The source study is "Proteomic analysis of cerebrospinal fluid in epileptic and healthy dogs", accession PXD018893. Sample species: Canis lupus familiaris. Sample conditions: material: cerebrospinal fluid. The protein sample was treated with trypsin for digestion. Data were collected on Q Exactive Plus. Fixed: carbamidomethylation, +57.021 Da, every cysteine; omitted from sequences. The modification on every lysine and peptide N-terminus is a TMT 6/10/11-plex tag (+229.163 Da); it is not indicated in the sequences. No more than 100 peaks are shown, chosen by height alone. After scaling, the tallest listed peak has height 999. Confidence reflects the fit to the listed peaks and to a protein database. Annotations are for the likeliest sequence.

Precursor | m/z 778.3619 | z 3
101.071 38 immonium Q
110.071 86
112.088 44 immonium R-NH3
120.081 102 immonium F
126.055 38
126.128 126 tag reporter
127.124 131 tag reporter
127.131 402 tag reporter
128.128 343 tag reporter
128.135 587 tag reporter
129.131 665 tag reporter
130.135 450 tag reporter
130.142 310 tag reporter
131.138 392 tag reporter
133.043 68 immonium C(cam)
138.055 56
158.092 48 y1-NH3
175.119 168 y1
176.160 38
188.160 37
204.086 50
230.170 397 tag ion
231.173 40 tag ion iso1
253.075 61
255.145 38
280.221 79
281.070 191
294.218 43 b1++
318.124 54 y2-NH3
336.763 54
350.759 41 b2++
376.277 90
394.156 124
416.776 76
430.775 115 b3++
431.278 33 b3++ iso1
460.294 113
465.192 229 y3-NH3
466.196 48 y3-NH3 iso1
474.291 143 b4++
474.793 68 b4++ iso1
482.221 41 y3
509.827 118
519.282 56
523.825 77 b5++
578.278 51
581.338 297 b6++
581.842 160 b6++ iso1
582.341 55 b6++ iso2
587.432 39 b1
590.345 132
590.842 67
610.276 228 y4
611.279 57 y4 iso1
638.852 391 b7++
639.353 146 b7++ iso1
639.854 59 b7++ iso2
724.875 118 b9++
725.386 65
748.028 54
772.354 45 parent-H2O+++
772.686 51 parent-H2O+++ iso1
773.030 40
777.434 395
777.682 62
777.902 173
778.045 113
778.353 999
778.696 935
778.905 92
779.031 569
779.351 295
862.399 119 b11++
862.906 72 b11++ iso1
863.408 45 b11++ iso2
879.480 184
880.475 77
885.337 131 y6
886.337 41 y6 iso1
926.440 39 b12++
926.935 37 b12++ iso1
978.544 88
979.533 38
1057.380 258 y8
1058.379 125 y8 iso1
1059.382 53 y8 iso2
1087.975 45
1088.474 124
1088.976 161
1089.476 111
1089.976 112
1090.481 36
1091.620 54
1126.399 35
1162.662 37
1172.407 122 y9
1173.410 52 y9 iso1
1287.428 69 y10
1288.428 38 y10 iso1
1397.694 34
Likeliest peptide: KLCSVDN(+0.98)GDCDQFCR (confidence 99%)
Monoisotopic mass: 2332.0652 Da
Mass error: -0.6 ppm
Explained intensity: 55%
Bond coverage: 11 of 14
Stretches of unproven order: G8-D9, C10-D11, F13-C14